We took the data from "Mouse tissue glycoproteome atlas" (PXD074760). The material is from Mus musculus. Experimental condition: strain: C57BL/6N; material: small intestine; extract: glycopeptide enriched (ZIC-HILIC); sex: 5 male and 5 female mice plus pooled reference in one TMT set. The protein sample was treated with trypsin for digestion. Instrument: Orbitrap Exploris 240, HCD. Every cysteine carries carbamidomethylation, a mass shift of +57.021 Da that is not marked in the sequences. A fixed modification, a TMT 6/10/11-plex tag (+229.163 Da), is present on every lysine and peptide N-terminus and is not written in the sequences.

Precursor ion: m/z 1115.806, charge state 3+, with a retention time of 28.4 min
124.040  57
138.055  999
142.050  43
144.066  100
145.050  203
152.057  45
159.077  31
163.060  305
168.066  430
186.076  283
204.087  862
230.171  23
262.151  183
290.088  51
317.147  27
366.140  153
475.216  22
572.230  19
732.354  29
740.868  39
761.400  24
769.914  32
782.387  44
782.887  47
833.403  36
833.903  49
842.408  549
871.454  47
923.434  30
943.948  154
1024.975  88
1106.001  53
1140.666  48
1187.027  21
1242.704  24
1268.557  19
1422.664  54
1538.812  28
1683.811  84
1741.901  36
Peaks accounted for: 262.151 = y2, 833.403 = b5, 138.055 = ox HexNAc fragment, 144.066 = ox HexNAc fragment, 168.066 = ox HexNAc-2H2O, 186.076 = ox HexNAc-H2O, 204.087 = ox HexNAc, 366.140 = ox HexHexNAc, 740.868 = Y0^2+, 842.408 = Y1^2+, 943.948 = Y2^2+, 1024.975 = Y3^2+, 1106.001 = Y4^2+, 1187.027 = Y5^2+, 1683.811 = Y1, 159.077 = int SA, 230.171 = cleaved tag
Potential peptides:
- SCINESAIDSR with an N-glycan of about 1865 Da, composition not settled, fairly confident